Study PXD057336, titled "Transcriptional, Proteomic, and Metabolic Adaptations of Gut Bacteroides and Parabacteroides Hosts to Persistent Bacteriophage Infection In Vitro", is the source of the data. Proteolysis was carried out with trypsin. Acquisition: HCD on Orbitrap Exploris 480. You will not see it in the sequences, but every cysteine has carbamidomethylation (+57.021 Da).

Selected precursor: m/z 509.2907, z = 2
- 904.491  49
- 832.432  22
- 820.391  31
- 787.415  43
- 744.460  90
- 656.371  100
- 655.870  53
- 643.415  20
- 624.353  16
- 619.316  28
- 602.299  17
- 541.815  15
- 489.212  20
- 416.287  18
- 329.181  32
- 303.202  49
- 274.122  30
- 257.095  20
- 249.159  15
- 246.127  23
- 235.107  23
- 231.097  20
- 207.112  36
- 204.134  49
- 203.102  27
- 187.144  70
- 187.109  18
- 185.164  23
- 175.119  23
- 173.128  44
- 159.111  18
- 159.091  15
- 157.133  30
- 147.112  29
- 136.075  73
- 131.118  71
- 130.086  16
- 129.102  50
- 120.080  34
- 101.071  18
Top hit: ICLQSLVGK
ID confidence: low
Lower-ranked matches: ILCQSLVGK, very low
The peaks leave doubt about the order of one residue pair.
Precursor neutral mass: 1016.567 Da
Fragment ions (best match):
744.460  y7
129.102  y1-H2O
303.202  y3
204.134  y2
904.491  y8
329.181  int. LQS
274.122  b2
147.112  y1
246.127  a2
489.212  int. CLQS
416.287  y4
101.071  imm Q
187.109  y2-NH3
602.299  b5
130.086  y1-NH3